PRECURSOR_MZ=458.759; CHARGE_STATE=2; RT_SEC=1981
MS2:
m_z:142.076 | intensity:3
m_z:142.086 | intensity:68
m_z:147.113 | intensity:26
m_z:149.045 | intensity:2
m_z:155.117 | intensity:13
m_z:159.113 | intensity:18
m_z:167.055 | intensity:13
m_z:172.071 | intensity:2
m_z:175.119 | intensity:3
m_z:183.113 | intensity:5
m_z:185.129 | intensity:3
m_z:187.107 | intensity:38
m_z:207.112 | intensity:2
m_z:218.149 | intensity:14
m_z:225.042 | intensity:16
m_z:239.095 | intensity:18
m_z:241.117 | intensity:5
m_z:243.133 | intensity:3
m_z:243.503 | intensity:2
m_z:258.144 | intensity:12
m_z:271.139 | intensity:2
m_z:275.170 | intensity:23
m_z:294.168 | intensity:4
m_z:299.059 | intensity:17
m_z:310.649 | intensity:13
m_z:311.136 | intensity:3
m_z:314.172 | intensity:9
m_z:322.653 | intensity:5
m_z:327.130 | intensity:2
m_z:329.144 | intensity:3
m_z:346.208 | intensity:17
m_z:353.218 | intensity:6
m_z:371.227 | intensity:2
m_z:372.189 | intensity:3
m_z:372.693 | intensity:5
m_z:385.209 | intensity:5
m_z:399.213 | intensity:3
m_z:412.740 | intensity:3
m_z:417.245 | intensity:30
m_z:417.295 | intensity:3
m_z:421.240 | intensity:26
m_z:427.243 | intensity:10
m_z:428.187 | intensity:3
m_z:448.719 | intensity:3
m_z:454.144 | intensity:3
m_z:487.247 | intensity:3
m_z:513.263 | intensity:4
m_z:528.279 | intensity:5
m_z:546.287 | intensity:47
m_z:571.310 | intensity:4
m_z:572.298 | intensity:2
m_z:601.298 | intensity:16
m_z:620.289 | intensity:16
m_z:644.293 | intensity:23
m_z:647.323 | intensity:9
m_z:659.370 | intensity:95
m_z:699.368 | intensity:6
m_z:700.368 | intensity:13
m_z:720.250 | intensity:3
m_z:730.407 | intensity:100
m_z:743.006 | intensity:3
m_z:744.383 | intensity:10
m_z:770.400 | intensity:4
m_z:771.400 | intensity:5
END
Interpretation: K(+58.01)ALEAAGAK
Match probability: 75%
Matched peaks:
mz,ion
147.113,y1+ +K
218.149,y2+ +A
275.170,y3+ +G
346.208,y4+ +A
417.245,y5+ +A
546.287,y6+ +E
659.370,y7+ +L
730.407,y8+ +A
258.144,b2+ +K(+58.01)A
371.227,b3+ +L
571.310,b5+ +EA
699.368,b7+ +AG
770.400,b8+ +A
528.279,y6-H2O+
241.117,b2-NH3+
353.218,b3-H2O+
159.113,a1+
185.129,int. AL
243.133,int. LE
271.139,int. AAGA
314.172,int. ALE
329.144,int. EAAG
385.209,int. ALEA

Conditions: Experimental condition: organism: Bdellovibrio bacteriovorus; material: cells; extract: whole cell extract; method: Q Exactive, HCD, 120 min gradient. Protease used: trypsin. Peptides were fragmented with HCD.